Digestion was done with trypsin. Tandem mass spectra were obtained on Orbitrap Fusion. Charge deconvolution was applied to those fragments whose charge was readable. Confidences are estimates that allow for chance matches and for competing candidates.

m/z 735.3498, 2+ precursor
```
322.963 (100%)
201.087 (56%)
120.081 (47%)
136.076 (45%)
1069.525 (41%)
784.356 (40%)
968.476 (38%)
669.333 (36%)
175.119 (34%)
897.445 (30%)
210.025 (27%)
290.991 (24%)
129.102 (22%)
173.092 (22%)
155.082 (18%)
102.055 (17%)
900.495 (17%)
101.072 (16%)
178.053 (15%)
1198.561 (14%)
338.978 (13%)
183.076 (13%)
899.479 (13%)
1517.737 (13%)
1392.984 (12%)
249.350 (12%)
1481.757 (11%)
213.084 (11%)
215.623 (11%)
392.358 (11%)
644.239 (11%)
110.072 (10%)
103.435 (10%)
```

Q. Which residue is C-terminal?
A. The residue is arginine (R).

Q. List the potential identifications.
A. EAAETALDFAFER
Estimated confidence: 0.99

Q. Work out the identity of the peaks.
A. 201.09: b2; 120.08: F immonium; 1069.53: y9; 784.36: y6; 968.48: y8; 669.33: y5; 175.12: y1; 897.45: y7; 173.09: a2; 102.06: a1; 1198.56: y10; 183.08: b2-H2O

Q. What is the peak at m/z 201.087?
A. Identity of m/z 201.087: b2 - the first 2 residues (EA), charge 1+.

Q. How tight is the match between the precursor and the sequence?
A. The error is +1.1 ppm, given a calculated m/z of 735.3490.

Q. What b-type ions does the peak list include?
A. b2.